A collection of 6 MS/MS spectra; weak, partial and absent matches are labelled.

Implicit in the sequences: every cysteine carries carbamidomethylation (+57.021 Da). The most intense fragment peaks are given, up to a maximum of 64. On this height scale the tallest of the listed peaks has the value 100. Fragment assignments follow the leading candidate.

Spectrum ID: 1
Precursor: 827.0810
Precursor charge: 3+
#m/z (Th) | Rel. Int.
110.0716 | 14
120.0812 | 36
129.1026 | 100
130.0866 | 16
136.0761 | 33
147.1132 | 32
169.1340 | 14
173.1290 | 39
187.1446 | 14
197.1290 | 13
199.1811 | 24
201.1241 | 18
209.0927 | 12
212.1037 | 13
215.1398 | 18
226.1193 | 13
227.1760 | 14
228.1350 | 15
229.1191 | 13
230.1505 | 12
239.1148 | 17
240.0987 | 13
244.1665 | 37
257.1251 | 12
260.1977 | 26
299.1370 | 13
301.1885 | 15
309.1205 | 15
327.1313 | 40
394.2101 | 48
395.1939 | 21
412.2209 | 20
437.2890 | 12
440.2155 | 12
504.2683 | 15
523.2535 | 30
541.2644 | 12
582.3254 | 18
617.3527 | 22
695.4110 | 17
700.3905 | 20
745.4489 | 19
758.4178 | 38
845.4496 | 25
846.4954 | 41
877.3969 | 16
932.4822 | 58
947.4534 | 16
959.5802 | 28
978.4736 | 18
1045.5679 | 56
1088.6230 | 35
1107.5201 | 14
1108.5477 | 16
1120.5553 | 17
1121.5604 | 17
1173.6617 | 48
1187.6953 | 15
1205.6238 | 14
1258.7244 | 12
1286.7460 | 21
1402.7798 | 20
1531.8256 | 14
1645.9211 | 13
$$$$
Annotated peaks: nothing assigned
Ranking: none found

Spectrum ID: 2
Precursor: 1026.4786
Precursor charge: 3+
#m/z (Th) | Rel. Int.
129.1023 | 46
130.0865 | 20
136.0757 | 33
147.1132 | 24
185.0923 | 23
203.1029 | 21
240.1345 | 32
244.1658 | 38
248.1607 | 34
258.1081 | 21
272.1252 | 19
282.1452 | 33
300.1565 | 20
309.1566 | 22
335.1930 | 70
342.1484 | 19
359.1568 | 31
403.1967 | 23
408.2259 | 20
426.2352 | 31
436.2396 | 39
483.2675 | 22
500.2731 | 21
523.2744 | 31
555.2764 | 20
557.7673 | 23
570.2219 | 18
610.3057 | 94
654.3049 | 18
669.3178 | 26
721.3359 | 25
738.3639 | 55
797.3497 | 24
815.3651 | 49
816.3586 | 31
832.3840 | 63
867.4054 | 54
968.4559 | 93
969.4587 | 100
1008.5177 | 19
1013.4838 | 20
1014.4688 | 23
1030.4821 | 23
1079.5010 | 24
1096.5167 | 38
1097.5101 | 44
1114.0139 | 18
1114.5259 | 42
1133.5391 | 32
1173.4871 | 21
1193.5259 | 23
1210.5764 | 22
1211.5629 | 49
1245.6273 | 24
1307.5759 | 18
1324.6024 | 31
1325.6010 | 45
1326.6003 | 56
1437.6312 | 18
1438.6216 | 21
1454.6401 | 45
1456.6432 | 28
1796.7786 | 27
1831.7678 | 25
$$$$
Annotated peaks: nothing assigned
Ranking: unassigned

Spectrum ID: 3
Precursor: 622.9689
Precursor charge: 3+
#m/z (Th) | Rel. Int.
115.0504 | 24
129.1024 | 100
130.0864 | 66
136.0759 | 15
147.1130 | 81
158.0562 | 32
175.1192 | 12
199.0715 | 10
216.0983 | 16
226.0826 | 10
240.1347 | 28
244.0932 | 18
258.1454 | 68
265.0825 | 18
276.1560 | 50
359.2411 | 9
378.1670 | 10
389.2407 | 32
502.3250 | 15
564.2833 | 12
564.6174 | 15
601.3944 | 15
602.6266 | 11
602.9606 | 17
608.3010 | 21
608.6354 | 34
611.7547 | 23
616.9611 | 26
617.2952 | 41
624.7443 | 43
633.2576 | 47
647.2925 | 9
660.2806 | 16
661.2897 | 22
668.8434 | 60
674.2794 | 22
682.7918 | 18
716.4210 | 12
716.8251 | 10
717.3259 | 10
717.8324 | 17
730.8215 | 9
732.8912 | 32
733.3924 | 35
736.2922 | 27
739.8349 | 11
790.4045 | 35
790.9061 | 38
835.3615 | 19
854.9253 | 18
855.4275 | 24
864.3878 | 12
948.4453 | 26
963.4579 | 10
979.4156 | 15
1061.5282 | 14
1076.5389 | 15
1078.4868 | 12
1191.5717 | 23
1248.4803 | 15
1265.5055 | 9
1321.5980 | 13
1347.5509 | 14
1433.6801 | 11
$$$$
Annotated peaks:
mz,ion
147.11,y1
276.16,y2
389.24,y3
502.33,y4
601.39,y5
716.42,y6
668.84,y11 2+
732.89,y12 2+
790.40,y13 2+
854.93,y14 2+
1265.51,b10
633.26,b10 2+
682.79,b11 2+
129.10,y1-H2O
130.09,y1-NH3
258.15,y2-H2O
1248.48,b10-NH3
624.74,b10-NH3 2+
674.28,b11-NH3 2+
730.82,b12-NH3 2+
616.96,precursor-NH3 3+
136.08,imm. Y
617.30,precursor-NH3 3+ iso1
733.39,y12 2+ iso1
790.91,y13 2+ iso1
855.43,y14 2+ iso1
Ranking: {"(+42.01)-N(+0.98)EDKGDRYEDVLLEK picked at isotope +1": "probable, 90%"}

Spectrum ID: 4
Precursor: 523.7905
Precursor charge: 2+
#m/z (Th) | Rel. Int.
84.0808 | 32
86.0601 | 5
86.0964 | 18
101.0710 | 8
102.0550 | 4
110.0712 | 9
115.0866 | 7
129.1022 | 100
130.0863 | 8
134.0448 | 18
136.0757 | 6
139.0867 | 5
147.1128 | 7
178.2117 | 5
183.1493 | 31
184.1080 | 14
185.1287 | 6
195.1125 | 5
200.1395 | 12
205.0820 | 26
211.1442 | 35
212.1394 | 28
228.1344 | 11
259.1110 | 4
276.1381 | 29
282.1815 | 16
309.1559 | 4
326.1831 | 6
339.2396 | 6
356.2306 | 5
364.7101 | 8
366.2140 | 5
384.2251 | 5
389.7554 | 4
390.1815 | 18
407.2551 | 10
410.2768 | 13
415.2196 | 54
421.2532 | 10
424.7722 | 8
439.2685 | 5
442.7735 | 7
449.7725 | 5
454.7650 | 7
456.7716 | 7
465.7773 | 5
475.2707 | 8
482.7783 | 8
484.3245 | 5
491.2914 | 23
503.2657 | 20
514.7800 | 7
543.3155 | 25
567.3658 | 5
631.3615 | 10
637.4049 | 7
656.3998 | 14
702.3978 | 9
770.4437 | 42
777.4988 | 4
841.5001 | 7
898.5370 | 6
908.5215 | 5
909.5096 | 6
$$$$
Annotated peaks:
mz,ion
134.04,y1
205.08,y2
415.22,y4
543.32,y5
656.40,y6
770.44,y7
898.54,y8
449.77,y8 2+
276.14,b2
390.18,b3
503.27,b4
631.36,b5
364.71,b6 2+
841.50,b7
421.25,b7 2+
456.77,b8 2+
212.14,b2-CH4SO
259.11,b2-NH3
326.18,b3-CH4SO
439.27,b4-CH4SO
567.37,b5-CH4SO
777.50,b7-CH4SO
475.27,a4
491.29,precursor-CH4SO 2+
514.78,precursor-NH3 2+
282.18,int PLA
339.24,int IKP
356.23,int KNI
410.28,int KPLA
484.32,int KNIK
84.08,imm. K-NH3
86.10,imm. L/I
Ranking: {"M(+15.99)KNIKPLAD picked at isotope +1": "secure, 99%"}

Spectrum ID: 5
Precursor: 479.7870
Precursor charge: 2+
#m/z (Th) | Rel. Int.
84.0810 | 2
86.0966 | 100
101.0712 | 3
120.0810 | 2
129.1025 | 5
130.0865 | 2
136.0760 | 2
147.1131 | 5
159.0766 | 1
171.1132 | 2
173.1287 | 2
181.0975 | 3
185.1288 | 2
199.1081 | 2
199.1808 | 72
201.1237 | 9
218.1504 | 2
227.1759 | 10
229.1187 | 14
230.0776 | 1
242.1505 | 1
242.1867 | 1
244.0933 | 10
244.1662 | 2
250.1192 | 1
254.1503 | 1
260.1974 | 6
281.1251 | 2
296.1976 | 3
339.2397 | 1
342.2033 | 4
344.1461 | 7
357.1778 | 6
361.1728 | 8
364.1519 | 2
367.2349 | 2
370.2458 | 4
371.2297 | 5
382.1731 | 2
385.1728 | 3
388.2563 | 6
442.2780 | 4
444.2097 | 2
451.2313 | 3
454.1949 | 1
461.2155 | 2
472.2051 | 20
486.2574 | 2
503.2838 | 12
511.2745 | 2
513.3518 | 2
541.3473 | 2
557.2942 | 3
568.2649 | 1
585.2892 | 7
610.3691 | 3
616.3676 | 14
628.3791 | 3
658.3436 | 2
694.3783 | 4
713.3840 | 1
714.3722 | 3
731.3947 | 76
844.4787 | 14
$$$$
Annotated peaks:
mz,ion
147.11,y1
218.15,y2
388.26,y4
503.28,y5
616.37,y6
731.39,y7
844.48,y8
227.18,b2
342.20,b3
129.10,y1-H2O
130.09,y1-NH3
201.12,y2-NH3
370.25,y4-H2O
371.23,y4-NH3
486.26,y5-NH3
713.38,y7-H2O
714.37,y7-NH3
199.18,a2
171.11,int GL
185.13,int LA
229.12,int IN(+0.98)
242.15,int GLA
344.15,int N(+0.98)LD
357.18,int DGLA
84.08,imm. K-NH3
86.10,imm. L/I
Ranking: {"IIN(+0.98)LDGLAK picked at isotope +1": "secure, 99%"}

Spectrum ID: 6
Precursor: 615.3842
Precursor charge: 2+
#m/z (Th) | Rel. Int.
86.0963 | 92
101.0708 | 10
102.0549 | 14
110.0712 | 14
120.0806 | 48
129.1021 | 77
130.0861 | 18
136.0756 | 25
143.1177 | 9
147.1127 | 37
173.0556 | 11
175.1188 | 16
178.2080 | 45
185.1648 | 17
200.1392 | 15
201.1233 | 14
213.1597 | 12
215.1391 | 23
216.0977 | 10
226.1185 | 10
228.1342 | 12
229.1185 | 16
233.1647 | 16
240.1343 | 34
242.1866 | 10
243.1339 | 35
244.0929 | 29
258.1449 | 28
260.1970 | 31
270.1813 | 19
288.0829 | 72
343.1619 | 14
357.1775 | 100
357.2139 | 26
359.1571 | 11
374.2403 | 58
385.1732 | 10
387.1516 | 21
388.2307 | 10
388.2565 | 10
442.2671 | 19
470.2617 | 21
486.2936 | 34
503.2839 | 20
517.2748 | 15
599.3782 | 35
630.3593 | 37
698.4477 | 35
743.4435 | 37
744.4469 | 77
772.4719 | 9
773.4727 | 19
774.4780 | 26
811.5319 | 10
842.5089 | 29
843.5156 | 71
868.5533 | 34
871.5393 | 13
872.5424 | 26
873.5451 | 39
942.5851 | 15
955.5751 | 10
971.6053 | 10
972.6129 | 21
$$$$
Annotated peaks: nothing assigned
Ranking: unassigned

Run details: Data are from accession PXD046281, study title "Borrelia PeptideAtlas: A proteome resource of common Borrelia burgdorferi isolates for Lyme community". The sample was taken from Borreliella burgdorferi. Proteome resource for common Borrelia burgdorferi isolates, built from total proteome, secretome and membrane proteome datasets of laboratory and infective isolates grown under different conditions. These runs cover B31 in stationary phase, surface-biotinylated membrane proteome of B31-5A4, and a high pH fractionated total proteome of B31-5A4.